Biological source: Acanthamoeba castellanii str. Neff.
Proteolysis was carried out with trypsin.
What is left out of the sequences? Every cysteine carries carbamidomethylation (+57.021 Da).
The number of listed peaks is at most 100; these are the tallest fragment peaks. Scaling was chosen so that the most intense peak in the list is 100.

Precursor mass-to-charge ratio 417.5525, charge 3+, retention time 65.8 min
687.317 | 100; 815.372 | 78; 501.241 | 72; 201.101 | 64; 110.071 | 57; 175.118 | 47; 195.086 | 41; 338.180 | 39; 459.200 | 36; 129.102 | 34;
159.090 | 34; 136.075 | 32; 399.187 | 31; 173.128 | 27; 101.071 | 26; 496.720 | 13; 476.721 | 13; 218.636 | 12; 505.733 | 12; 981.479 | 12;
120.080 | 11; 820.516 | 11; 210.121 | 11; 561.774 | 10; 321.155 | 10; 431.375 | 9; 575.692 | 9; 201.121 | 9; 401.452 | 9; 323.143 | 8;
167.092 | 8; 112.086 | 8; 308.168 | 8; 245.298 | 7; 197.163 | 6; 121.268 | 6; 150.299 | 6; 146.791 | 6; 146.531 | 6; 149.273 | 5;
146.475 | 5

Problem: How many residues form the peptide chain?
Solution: A total of 9 residues.

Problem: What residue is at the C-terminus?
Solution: Arginine, R.

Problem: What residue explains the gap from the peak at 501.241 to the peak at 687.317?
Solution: Measured gap 186.076 versus residue mass 186.079: a match to tryptophan (W).

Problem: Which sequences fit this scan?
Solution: KIGHQWYYR [99%]

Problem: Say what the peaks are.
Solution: immonium Q = 101.071; immonium H = 110.071; immonium R-17 = 112.086; immonium Y = 136.075; immonium W = 159.090; int GH-28 = 167.092; y1 = 175.118; int GH = 195.086; b4-17(2+) = 210.121; b4(2+) = 218.636; int IGH = 308.168; y2-17 = 321.155; int GHQ = 323.143; y2 = 338.180; y6(2+) = 476.721; y7-17(2+) = 496.720; y3 = 501.241; y8(2+) = 561.774; y4 = 687.317; y5 = 815.372